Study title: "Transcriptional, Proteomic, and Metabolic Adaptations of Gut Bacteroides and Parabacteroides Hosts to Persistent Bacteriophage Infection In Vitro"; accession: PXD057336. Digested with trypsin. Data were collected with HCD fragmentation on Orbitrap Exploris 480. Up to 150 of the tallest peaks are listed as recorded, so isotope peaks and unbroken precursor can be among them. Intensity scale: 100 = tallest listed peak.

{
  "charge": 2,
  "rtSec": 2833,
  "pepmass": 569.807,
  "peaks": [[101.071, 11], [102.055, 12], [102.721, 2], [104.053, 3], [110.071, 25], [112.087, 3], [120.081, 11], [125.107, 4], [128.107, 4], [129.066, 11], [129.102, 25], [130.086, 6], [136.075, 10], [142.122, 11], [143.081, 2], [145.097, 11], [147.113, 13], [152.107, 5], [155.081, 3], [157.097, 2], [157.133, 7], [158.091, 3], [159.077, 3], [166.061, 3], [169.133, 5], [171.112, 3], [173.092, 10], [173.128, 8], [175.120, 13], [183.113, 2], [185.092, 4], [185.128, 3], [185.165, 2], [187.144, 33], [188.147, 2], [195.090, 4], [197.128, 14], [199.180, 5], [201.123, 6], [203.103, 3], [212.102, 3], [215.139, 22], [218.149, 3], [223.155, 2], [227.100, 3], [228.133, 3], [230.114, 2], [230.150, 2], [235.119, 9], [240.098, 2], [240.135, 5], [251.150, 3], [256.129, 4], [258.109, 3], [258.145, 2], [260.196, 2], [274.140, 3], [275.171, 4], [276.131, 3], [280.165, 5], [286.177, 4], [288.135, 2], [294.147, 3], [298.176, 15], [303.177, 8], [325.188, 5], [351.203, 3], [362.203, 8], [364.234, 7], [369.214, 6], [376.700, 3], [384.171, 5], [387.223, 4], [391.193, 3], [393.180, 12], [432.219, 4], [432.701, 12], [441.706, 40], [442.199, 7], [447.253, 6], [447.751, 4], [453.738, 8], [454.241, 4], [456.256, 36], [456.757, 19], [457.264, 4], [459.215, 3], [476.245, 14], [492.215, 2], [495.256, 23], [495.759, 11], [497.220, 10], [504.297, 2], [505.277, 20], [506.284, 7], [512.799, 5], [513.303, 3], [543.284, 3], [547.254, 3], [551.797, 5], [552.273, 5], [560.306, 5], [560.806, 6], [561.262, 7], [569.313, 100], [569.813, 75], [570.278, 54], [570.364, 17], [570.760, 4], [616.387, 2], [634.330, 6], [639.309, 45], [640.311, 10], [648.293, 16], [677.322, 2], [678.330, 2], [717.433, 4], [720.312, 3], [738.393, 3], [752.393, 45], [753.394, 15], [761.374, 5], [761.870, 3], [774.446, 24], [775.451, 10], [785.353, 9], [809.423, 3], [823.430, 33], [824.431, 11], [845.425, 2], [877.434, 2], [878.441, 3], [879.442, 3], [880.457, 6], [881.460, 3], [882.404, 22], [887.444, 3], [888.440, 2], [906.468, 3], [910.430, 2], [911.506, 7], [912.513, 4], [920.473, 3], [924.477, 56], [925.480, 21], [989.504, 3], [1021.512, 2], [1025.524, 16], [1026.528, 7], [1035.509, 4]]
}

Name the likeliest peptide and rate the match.
LTTALYNSGAK [very high]

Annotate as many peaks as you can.
y1-H2O (129.10), y1-NH3 (130.09), imm Y (136.08), y1 (147.11), a2 (187.14), a2 M+1 (188.15), b2-H2O (197.13), y2-NH3 (201.12), b2 (215.14), y2 (218.15), y5-NH3²⁺ (230.11), internal TTA-H2O (256.13), y3-NH3 (258.15), internal TTA (274.14), y3 (275.17), internal TAL (286.18), b3-H2O (298.18), y4 (362.20), b4-H2O (369.21), y7²⁺ (376.70), b4 (387.22), y9-H2O²⁺ (453.74), y9-H2O²⁺ M+1 (454.24), y5-NH3 (459.22), y5 (476.25), precursor-H2O²⁺ (560.81), y6 (639.31), y6 M+1 (640.31), y7 (752.39), y7 M+1 (753.39), y8 (823.43), y8 M+1 (824.43), y9-H2O (906.47), y9 (924.48), y9 M+1 (925.48), y10 (1025.52), y10 M+1 (1026.53)

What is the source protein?
Transcriptional regulator (DWZ32_11710, A0AB37MA37, Bacteroides intestinalis), residues 42 to 52 (other genes whose proteins hold it: 2).

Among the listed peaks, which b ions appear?
b2 and b4.

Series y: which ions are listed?
y1, y2, y3, y4, y5, y6, y7, y8, y9 and y10.

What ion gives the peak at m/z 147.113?
At m/z 147.113 the ion is y1, which denotes the last residue (K), charge 1+.